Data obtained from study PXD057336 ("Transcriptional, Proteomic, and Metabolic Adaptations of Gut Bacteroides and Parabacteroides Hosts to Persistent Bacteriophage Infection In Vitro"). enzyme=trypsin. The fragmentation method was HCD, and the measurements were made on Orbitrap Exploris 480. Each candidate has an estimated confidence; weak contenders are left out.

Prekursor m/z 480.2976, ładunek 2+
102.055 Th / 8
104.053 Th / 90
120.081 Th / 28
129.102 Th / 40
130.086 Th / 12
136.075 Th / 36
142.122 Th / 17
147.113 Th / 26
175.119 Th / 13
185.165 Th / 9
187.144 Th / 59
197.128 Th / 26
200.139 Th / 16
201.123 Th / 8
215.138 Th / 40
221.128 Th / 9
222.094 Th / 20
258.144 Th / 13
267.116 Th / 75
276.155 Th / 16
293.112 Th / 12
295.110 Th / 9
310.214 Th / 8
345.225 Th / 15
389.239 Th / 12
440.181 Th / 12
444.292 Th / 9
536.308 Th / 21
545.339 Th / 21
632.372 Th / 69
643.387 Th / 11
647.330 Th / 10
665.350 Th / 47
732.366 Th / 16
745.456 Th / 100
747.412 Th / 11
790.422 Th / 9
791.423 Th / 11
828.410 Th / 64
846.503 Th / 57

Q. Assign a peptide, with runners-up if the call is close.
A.
- ITLSTVGLR	very strong

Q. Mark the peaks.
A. y(1)+ (175.12), y(3)+ (345.23), y(4)+ (444.29), y(5)+ (545.34), y(6)+ (632.37), y(7)+ (745.46), y(8)+ (846.50), b(2)+ (215.14), b(2)-H2O+ (197.13), b(3)-H2O+ (310.21), a(2)+ (187.14), int(TVG) (258.14)
Apparently also in the isolation window: MYEFLEK (2+), giving y(1)+ (147.11), y(2)+ (276.16), b(2)+ (295.11), y(3)+ (389.24), y(4)+ (536.31), y(5)+ (665.35), y(6)+ (828.41)